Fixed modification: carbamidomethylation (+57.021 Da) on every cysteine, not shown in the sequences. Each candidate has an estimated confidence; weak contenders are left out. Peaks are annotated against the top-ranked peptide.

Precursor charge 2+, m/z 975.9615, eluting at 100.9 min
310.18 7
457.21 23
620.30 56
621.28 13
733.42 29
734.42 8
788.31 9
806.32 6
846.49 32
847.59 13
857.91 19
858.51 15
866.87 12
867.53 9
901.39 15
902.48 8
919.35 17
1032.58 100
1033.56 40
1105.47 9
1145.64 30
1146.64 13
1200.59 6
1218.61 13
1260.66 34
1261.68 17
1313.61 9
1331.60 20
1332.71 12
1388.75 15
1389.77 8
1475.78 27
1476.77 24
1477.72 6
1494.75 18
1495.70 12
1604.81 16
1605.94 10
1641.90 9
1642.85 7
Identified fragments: {"y(2)": 310.18, "y(3)": 457.21, "y(4)": 620.30, "y(5)": 733.42, "y(6)": 846.49, "y(8)": 1032.58, "y(9)": 1145.64, "y(10)": 1260.66, "y(11)": 1388.75, "y(12)": 1475.78, "y(13)": 1604.81, "y(14) 2+": 866.87, "b(7)": 806.32, "b(8)": 919.35, "b(10)": 1105.47, "b(11)": 1218.61, "b(12)": 1331.60, "b(13)": 1494.75, "b(14)": 1641.90, "y(14)-H2O 2+": 857.91, "b(7)-H2O": 788.31, "b(8)-H2O": 901.39, "b(11)-H2O": 1200.59, "b(12)-H2O": 1313.61, "y(4) M+1": 621.28, "y(5) M+1": 734.42, "y(6) M+1": 847.59, "y(8) M+1": 1033.56, "y(9) M+1": 1146.64, "y(10) M+1": 1261.68, "b(12) M+1": 1332.71, "y(11) M+1": 1389.77, "y(12) M+1": 1476.77, "b(13) M+1": 1495.70, "y(13) M+1": 1605.94, "b(14) M+1": 1642.85}
Proposed peptide: SMQESQDLGELLYFYK (prob. 99%)
Modified residues: none
Monoisotopic mass: 1949.9081 Da
Mass error: +0.2 ppm
Intensity explained: 95%
Bonds covered: 12 of 15
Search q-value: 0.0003
From protein: Uncharacterized protein (mhp313, Q600Z0)
Species: Mesomycoplasma hyopneumoniae
Precursor neutral mass: 1949.908 Da
Residues whose order the peaks leave open: S1-M2, G9-E10, Y15-K16

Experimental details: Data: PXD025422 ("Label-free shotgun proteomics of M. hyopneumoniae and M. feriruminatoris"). The study covers Mesomycoplasma hyopneumoniae 232 and Mycoplasma feriruminatoris. Conditions of this sample: strain: 232; material: cells; medium: Hayflick medium without glucose with 0.5% sodium pyruvate; time: 48 h growth. Enzyme used for proteolysis: trypsin. Instrument and fragmentation method: LTQ Orbitrap Velos, CID. Fragments were measured at unit resolution, so match them within 0.5 m/z.